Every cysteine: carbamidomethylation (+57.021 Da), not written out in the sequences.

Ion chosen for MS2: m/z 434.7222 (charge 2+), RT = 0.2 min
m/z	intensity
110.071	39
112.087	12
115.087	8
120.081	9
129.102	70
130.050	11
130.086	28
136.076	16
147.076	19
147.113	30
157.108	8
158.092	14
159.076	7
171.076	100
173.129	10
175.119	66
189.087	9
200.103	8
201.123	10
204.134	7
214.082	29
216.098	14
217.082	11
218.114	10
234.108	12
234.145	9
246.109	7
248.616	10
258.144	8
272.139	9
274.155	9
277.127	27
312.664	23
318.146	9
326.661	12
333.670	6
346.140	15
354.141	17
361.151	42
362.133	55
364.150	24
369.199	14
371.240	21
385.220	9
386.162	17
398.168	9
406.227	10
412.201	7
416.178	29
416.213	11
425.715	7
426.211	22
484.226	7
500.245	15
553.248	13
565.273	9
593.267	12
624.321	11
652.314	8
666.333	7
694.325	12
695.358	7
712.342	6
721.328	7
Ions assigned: {"y1 +R": 175.119, "y3 +GH": 369.199, "y4 +D": 484.226, "y6 +ID": 712.342, "b3 +RID": 385.220, "b4 +D": 500.245, "b6 +GH": 694.325, "y1-H2O": 157.108, "y1-NH3": 158.092, "a6": 666.333, "precursor-H2O^2+": 425.715, "precursor-NH3^2+": 426.211, "imm H": 110.071, "imm R-NH3": 112.087}
Best match: RIDDGHR
Match probability: 60%
Next best: anything else (confidence 40%)
Measured neutral mass: 867.430 Da

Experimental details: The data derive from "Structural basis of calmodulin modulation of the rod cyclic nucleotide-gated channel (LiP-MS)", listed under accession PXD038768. The sample originates from Bos taurus. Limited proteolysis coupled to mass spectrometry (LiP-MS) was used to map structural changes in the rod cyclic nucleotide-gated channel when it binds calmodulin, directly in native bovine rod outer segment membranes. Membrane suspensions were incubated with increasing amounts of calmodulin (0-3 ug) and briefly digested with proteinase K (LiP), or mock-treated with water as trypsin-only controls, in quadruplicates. The sample: material: rod outer segment membranes. The sample was digested using trypsin. Instrument: Orbitrap Exploris 480 (fragmentation by HCD).